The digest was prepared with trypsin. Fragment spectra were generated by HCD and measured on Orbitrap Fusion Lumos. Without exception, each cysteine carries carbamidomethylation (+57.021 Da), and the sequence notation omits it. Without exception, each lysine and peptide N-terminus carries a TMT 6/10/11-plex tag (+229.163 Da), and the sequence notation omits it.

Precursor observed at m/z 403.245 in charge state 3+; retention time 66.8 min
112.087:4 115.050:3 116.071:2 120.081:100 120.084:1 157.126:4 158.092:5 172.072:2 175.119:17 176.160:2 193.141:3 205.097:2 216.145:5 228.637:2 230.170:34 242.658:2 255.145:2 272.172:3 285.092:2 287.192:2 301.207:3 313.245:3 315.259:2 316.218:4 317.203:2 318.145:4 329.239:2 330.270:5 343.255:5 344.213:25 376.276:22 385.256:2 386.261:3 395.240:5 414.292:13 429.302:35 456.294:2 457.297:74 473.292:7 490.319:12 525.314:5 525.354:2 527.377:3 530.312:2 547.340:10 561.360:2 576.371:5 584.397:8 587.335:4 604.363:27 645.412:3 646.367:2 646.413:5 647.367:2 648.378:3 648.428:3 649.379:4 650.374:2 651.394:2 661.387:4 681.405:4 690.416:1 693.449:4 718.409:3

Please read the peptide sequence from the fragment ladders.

The precursor sits at m/z 403.245 with charge 3+, so the neutral mass is 1206.713 Da.

y series from the C-terminal end, starting value H2O + H+ (19.018):
y1 376.276: +357.258 = K(+229.16)
y2 490.319: +114.043 = N
y3 547.340: +57.021 = G
From the final y ion to the whole peptide (MH+): 660.38 = residues left unassigned

Reading from the N-terminal end, the b series starts at a proton (1.007):
b1 287.192: +286.185 = G with the terminal +229.16
b2 344.213: +57.021 = G
b3 457.297: +113.084 = L/I
b4 604.363: +147.066 = F
b5 661.387: +57.024 = G
b6 718.409: +57.022 = G
(MH+ - H2O) less the final b ion: 471.30 = a gap, perhaps K(+229.16) + N

The matched peptide is GGLFGGNK, calculated mass 1206.713 Da. Note that the steps do not separate L from I.

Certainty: 99%
Explained peaks: [(120.081, "immonium F"), (457.297, "b3"), (429.302, "a3"), (230.170, "cleaved tag"), (604.363, "b4"), (344.213, "b2"), (376.276, "y1"), (490.319, "y2"), (547.340, "y3"), (473.292, "y2-NH3"), (576.371, "a4"), (661.387, "b5"), (316.218, "a2"), (587.335, "y4-NH3"), (115.050, "internal-GG"), (718.409, "b6"), (172.072, "internal-GN"), (530.312, "y3-NH3"), (205.097, "internal-FG"), (287.192, "b1"), (690.416, "a6")]